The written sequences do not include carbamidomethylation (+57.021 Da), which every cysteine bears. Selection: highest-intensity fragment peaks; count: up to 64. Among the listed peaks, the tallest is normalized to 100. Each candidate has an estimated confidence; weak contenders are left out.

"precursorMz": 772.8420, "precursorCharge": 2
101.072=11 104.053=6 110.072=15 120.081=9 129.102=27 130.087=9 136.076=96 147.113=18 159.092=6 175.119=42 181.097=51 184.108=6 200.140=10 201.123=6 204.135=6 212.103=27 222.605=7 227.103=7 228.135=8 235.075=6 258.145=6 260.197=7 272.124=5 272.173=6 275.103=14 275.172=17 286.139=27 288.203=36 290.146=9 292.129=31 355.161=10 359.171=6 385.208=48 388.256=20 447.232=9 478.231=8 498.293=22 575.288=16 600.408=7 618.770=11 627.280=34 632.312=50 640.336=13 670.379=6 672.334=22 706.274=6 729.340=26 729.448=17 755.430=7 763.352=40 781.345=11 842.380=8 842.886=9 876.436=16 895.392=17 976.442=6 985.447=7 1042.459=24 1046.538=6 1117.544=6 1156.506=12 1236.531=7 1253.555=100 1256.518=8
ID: YQPNFNTNFEDR (99%)
Formula: C68H93N19O23
Calculated mass: 1543.6692 Da
Error: +0.2 ppm
Bond coverage: 7 of 11
Organism: Homo sapiens
Observed mass: 1543.669 Da
Stretches of unproven order: Y1-Q2, T7-E10
Fragment ions: imm(Q) (101.07) | imm(F) (120.08) | imm(Y) (136.08) | y1 (175.12) | b2-NH3 (275.10) | y2 (290.15) | b2 (292.13) | int(PNF) (359.17) | y10-NH3^2 (618.77) | y10^2 (627.28) | y6 (781.35) | y7 (895.39) | y8 (1042.46) | y9 (1156.51) | y10-NH3 (1236.53) | y10 (1253.56)

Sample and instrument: The sample is from Homo sapiens. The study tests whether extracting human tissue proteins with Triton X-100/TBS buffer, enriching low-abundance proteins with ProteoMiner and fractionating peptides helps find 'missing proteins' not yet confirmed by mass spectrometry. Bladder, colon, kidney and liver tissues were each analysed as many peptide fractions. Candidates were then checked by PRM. Experimental condition: material: kidney tissue; method: LC-MS/MS, Q Exactive HF. Fragmentation type: HCD.